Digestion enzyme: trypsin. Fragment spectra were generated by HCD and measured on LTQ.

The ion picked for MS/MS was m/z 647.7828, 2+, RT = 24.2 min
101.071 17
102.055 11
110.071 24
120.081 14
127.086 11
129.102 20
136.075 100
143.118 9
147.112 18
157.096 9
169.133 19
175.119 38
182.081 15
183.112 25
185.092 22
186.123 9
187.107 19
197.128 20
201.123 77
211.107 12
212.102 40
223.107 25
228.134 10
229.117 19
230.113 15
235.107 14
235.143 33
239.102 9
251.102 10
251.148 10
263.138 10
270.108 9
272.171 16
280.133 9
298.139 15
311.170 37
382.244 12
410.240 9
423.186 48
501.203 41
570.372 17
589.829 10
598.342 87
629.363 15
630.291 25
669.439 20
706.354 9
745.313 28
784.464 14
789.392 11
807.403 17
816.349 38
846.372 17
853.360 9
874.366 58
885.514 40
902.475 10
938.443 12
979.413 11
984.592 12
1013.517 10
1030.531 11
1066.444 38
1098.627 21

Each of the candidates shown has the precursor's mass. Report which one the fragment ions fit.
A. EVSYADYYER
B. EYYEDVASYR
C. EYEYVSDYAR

A

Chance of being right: 0.99
Fragment matches: 175.12 is y1 | 630.29 is y4 | 745.31 is y5 | 816.35 is y6 | 979.41 is y7 | 1066.44 is y8 | 229.12 is b2 | 211.11 is b2-18 | 298.14 is b3-18 | 102.06 is a1 | 201.12 is a2 | 136.08 is Y immonium